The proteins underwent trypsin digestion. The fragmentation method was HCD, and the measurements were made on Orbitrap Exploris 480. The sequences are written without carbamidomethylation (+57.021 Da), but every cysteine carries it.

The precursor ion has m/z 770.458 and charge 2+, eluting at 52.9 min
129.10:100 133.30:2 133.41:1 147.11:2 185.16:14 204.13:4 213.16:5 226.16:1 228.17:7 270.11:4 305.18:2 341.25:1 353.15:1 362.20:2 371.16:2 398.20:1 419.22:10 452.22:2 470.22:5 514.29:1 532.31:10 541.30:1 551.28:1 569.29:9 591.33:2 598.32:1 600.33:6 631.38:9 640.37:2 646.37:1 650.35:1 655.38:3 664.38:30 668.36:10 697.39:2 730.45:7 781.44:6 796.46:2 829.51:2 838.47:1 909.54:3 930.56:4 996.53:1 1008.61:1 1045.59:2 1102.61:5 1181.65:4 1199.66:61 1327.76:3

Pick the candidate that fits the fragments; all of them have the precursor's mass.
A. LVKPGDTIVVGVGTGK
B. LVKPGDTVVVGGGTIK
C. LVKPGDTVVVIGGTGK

LVKPGDTVVVIGGTGK, candidate C.

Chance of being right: 99%
Annotated peaks: y1-H2O+ = 129.10, y1+ = 147.11, a2+ = 185.16, y2+ = 204.13, b2+ = 213.16, int(KP) = 226.16, int(VK) = 228.17, int(PGD) = 270.11, y3+ = 305.18, b3+ = 341.25, y4+ = 362.20, int(PGDT) = 371.16, int(KPGD) = 398.20, y5+ = 419.22, int(PGDTV) = 470.22, y6-H2O+ = 514.29, y6+ = 532.31, int(PGDTVV) = 569.29, y13-H2O++ = 591.33, y13++ = 600.33, y7+ = 631.38, y14-H2O++ = 655.38, y14++ = 664.38, y8+ = 730.45, y9+ = 829.51, b9+ = 909.54, y10+ = 930.56, b10+ = 1008.61, y11+ = 1045.59, y12+ = 1102.61, y13-H2O+ = 1181.65, y13+ = 1199.66, y14+ = 1327.76